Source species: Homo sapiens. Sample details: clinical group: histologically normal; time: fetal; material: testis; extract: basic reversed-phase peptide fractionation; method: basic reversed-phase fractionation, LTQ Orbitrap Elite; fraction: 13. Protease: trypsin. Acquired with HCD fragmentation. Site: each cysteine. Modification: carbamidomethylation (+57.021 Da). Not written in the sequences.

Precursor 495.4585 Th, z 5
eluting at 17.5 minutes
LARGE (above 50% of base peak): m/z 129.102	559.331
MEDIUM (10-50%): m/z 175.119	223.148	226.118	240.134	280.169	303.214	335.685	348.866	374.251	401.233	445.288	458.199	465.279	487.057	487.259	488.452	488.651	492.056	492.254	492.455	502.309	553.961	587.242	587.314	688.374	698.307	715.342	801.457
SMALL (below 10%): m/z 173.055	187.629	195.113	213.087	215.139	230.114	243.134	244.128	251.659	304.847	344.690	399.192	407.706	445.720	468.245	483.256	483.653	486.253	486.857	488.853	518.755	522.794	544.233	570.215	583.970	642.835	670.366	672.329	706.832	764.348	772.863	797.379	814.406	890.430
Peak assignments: 175.119 (y1), 303.214 (y2), 374.251 (y3), 187.629 (y3²⁺), 445.288 (y4), 223.148 (y4²⁺), 502.309 (y5), 251.659 (y5²⁺), 559.331 (y6), 280.169 (y6²⁺), 688.374 (y7), 344.690 (y7²⁺), 801.457 (y8), 401.233 (y8²⁺), 465.279 (y9²⁺), 522.794 (y10²⁺), 348.866 (y10³⁺), 587.314 (y11²⁺), 468.245 (y13³⁺), 553.961 (y15³⁺), 173.055 (b1), 458.199 (b3), 587.242 (b4), 715.342 (b5), 814.406 (b6), 407.706 (b6²⁺), 772.863 (b12²⁺), 670.366 (y7-H2O), 335.685 (y7-H2O²⁺), 642.835 (y12-NH3²⁺), 570.215 (b4-NH3), 698.307 (b5-NH3), 797.379 (b6-NH3), 399.192 (b6-NH3²⁺), 706.832 (b11-NH3²⁺), 764.348 (b12-NH3²⁺), 492.056 (precursor-NH3⁵⁺), 215.139 (int LE-CO), 230.114 (int TQ), 243.134 (int LE), 244.128 (int DK), 486.253 (int EEKV), 492.254 (precursor-NH3⁵⁺ 13C), 492.455 (precursor-NH3⁵⁺ 13C2)
Peptide call: [Carbamyl]-EREEKVKETQEDKLEGGAAKR
Assignment confidence: high
Bond coverage: 17 of 20
Observed mass: 2472.256 Da
Order not fixed by the main ion series: R2-E3, K7-E8, T9-Q10